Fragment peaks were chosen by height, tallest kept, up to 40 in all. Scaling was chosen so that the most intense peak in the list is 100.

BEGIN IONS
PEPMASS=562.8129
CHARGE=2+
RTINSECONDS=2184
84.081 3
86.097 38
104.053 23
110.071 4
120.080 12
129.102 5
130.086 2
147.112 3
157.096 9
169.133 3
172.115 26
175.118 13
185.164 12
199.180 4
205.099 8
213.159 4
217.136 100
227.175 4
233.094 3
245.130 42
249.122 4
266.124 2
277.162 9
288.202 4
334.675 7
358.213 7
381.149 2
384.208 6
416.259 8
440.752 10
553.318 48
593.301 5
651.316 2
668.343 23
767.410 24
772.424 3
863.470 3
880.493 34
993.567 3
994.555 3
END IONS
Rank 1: MILVDHQIR
Est. probability: 0.99
Could also be: none in contention
Calculated monoisotopic mass: 1123.6172 Da; Mass error: -5.3 ppm; Intensity explained: 83%; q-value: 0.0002; From protein: Putative dCTP deaminase (NITMOv2_3786, A0A0K2GHR9); Residues: 1-9; Species: Nitrospira moscoviensis; Precursor neutral mass: 1123.611 Da; Order not fixed by the main ion series: M1-I2
Fragment assignments:
* 175.118 = y1
* 288.202 = y2
* 416.259 = y3
* 553.318 = y4
* 277.162 = y4(2+)
* 668.343 = y5
* 334.675 = y5(2+)
* 767.410 = y6
* 384.208 = y6(2+)
* 880.493 = y7
* 440.752 = y7(2+)
* 245.130 = b2
* 358.213 = b3
* 651.316 = y5-NH3
* 863.470 = y7-NH3
* 217.136 = a2
* 185.164 = internal LV-CO
* 199.180 = internal IL-CO
* 213.159 = internal LV
* 227.175 = internal IL
* 266.124 = internal HQ
* 381.149 = internal DHQ
* 86.097 = L/I immonium
* 104.053 = M immonium
* 110.071 = H immonium

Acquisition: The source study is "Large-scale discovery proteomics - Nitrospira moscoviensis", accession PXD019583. The sample was taken from Nitrospira moscoviensis. Sample conditions: run type: fraction series; strain: M-1; genome: NZ_CP011801.1; material: cells; medium: NOB mineral salts medium with nitrite; setting: membrane bioreactor, steady state; extract: soluble protein fraction, high pH reversed-phase fractionated; fraction: high pH fraction 5. Proteins were digested with trypsin. The measurements were made on Q Exactive.